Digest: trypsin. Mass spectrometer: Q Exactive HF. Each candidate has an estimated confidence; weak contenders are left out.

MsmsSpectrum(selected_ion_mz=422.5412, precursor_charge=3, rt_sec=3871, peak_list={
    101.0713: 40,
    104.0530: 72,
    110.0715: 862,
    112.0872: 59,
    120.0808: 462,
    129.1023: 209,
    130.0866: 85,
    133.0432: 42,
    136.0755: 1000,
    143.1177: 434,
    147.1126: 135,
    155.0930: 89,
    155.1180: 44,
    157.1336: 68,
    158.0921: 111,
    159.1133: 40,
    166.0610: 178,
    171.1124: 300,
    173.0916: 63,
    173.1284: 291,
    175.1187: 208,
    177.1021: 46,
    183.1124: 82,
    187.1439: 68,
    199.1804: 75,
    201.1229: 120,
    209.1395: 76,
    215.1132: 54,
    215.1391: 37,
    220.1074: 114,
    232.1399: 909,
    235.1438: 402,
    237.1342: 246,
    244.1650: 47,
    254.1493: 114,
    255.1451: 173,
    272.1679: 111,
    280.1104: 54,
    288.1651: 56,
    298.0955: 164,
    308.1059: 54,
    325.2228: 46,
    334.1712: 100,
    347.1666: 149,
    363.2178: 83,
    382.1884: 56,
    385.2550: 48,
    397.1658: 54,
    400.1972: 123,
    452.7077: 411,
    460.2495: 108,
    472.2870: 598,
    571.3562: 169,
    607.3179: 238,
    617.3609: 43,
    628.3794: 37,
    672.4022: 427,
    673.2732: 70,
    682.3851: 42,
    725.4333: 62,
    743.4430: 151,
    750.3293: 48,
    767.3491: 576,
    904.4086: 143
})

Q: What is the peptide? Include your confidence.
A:
- VYVHC[+57.0215]FLDGR, 0.99

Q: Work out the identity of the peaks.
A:
136.08	immonium Y
232.14	y2
110.07	immonium H
767.35	y6
120.08	immonium F
452.71	y7 2+
235.14	a2
237.13	VH internal
607.32	y5
175.12	y1
298.10	HC[+57.0215] internal
347.17	y3
904.41	y7
400.20	YVH internal
158.09	y1-NH3
460.25	y4
209.14	VH-CO internal
112.09	immonium R-NH3
308.11	C[+57.0215]F internal
397.17	VHC[+57.0215] internal
280.11	C[+57.0215]F-CO internal
215.11	y2-NH3
750.33	y6-NH3
133.04	immonium C(cam)